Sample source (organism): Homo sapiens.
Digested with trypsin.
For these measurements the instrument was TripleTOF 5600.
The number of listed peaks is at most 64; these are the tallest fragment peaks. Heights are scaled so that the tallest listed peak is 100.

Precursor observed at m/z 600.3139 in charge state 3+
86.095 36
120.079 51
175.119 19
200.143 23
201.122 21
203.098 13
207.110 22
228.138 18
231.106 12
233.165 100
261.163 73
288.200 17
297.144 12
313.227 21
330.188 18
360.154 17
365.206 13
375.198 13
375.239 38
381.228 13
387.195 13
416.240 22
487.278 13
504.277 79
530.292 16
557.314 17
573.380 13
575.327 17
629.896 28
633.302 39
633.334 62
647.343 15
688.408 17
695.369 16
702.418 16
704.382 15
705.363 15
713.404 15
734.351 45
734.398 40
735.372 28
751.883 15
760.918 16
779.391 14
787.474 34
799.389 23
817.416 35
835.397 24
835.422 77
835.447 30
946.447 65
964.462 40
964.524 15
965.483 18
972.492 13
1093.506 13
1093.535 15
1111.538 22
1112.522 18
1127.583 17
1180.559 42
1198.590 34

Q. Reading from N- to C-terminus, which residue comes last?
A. Arginine, written R.

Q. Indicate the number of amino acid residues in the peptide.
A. A total of 16 residues.

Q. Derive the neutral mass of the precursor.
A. The expression (m/z − 1.00728) × 3 evaluates to 1797.920 Da.

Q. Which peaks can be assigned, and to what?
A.
233.165 a2+
504.277 y4+
835.422 y7+
261.163 b2+
946.447 y8-H2O+
633.334 y5+
120.079 imm. F
1180.559 y10-H2O+
964.462 y8+
375.239 y3+
86.095 imm. L/I
817.416 y7-H2O+
1198.590 y10+
1111.538 y9+
175.119 y1+
228.138 IGG internal
688.408 b7+
288.200 y2+
964.524 b9+
1093.506 y9-H2O+

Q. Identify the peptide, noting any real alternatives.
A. LFIGGLSFETTEESLR
Assignment confidence: very high, 98%

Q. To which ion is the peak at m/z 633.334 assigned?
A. The peak at m/z 633.334 belongs to y5+, i.e. the last 5 residues (EESLR), charge 1+.